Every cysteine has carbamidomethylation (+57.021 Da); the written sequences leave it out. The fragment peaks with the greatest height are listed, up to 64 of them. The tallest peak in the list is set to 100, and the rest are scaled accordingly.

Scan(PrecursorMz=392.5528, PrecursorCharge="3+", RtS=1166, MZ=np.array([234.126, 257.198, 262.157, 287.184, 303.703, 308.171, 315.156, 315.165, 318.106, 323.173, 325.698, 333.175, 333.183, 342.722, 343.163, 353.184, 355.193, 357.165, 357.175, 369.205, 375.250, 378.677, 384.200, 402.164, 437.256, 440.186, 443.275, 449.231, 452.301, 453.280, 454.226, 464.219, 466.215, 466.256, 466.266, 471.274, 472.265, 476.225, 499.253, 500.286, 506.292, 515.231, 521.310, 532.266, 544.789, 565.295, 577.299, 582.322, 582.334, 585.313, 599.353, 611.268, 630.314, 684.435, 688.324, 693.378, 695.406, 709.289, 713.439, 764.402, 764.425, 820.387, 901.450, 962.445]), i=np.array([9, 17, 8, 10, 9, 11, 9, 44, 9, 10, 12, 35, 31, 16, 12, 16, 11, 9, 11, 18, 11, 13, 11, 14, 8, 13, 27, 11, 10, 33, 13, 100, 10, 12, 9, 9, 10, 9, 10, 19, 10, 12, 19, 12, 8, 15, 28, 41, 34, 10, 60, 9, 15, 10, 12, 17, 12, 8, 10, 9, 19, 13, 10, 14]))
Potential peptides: {"KKVNELMEGK": "confident"}
Molecular formula: C50H90N14O16S; Precursor error: -1.2 ppm; Share of listed intensity explained: 40%; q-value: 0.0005; Source protein: Serine hydroxymethyltransferase (glyA, A0A3M7TFI4); Observed mass: 1174.637 Da; Order not fixed by the main ion series: N4-E5, E8-K10
What each peak is: b2 at 257.198, y3-H2O at 315.165, y3 at 333.175, int VNE at 343.163, int NEL at 357.175, b4-H2O at 452.301, b4-NH3 at 453.280, y4 at 464.219, y5 at 577.299, b5-NH3 at 582.322, b5 at 599.353, b6-NH3 at 695.406, y7 at 820.387, y8-H2O at 901.450

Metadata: Organism: Chryseobacterium nematophagum. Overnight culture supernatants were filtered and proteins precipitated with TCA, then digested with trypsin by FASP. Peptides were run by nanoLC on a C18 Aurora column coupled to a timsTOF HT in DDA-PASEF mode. Experimental condition: material: culture supernatant (secreted proteins); time: overnight culture; extract: TCA precipitation. The digest was prepared with trypsin. Recorded on timsTOF HT.